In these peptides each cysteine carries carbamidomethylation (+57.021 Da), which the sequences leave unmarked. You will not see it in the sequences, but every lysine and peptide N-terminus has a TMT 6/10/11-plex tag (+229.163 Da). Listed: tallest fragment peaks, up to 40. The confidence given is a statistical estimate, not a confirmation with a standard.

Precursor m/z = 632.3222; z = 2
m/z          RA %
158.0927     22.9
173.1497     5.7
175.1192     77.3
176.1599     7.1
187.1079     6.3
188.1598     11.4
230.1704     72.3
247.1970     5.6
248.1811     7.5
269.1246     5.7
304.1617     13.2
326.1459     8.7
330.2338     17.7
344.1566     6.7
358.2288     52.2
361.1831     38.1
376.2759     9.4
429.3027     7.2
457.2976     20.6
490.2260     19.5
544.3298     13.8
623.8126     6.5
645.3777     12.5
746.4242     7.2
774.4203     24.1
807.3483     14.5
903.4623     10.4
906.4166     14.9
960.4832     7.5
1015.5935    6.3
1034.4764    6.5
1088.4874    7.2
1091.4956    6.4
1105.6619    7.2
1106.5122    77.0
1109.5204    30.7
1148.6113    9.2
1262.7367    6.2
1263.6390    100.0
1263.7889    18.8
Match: QVSTEEGER
Probability correct: 0.99
Molecular formula: C48[13C]4H87N14[15N]O21 | Error: -0.6 ppm | Intensity explained: 70% | Backbone bonds with an ion: 8 of 8 | Observed mass: 1262.630 Da | Stretches of unproven order: none
Fragment matches:
158.0927  y_1-NH3
175.1192  y_1
187.1079  internal VS
230.1704  cleaved tag
304.1617  y_2
330.2338  a_1
344.1566  y_3-NH3
358.2288  b_1
361.1831  y_3
429.3027  a_2
457.2976  b_2
490.2260  y_4
544.3298  b_3
623.8126  precursor-NH3^2+
645.3777  b_4
746.4242  a_5
774.4203  b_5
807.3483  y_7
903.4623  b_6
906.4166  y_8
960.4832  b_7
1263.6390  precursor

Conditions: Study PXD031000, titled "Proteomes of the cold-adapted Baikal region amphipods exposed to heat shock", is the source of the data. Experimental condition: organism: Eulimnogammarus cyaneus; material: whole body; mixed conditions: heat shock (24.6 °C, 24 h), control 6 °C before and after exposition, pooled reference. The proteins were cleaved with trypsin. The instrument in this experiment was Q Exactive. Fragment m/z values are singly charged equivalents where a charge could be assigned, and as recorded otherwise.